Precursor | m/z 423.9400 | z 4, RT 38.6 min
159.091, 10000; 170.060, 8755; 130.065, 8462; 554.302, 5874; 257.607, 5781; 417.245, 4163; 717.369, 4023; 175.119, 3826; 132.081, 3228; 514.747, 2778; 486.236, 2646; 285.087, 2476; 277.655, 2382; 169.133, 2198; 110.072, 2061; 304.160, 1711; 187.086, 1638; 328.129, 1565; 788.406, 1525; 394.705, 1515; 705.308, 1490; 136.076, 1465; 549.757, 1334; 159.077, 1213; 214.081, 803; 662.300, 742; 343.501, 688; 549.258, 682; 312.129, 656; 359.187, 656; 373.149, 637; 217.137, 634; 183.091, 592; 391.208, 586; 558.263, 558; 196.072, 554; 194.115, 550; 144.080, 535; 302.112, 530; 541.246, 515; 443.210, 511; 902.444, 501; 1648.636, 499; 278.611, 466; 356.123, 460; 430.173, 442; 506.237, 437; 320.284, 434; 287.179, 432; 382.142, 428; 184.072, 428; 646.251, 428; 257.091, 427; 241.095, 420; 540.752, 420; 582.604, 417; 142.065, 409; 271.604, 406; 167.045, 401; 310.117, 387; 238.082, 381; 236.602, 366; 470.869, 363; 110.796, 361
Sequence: WDAWSGSN[Deamidated]AYHIER (prob. 95%); or WDAWSGSNAYHIER with an M+1 precursor (prob. 5%)
Either deamidation, or the instrument picked a heavier isotope.
Modified residues: deamidation on N8
Molecular formula: C76H101N21O24
Mass error: -1.1 ppm
Share of listed intensity explained: 40%
Cleavages seen: 8 of 13
Protein match: Beta-crystallin A3 (CRYBA1, P05813)
Precursor neutral mass: 1691.731 Da
Fragment annotation for the first candidate:
ion	m/z
Imm-H	110.072
Imm-Y	136.076
Imm-W	159.091
y1+	175.119
y4++	277.655
b2+	302.112
y2+	304.160
y5++	359.187
b3+	373.149
y6++	394.705
y3+	417.245
y7-H2O++	443.210
y4+	554.302
y5+	717.369
y6+	788.406

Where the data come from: The sample is from Homo sapiens. Proteolysis was carried out with trypsin. The technique used to fragment the peptides was HCD.